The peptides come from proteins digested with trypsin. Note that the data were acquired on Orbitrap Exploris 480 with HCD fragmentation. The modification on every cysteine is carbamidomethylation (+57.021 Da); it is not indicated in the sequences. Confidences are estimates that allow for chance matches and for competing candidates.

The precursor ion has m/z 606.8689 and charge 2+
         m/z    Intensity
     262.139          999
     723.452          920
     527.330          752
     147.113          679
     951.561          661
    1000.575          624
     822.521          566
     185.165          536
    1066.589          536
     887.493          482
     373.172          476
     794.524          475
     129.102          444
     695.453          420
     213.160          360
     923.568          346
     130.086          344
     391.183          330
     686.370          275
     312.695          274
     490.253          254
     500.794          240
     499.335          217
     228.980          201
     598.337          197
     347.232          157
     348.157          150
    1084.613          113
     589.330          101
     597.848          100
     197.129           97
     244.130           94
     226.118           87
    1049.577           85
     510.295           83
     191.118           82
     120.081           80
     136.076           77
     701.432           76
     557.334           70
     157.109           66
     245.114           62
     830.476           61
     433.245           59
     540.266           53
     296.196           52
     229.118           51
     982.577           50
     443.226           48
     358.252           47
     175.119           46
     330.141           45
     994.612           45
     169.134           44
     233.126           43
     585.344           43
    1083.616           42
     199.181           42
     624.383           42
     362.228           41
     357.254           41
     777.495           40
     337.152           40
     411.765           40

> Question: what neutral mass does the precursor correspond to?
The value is 1211.723 Da, the product of (m/z − 1.00728) and 2.

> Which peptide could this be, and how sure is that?
#1 VIIGETRPLSK	0.99

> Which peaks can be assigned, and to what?
129.10: y1-H2O
130.09: y1-NH3
147.11: y1
185.17: a2
213.16: b2
347.23: y3
500.79: y9^2+
557.33: y10^2+
701.43: y6
830.48: y7
887.49: y8
982.58: y9-H2O
1000.58: y9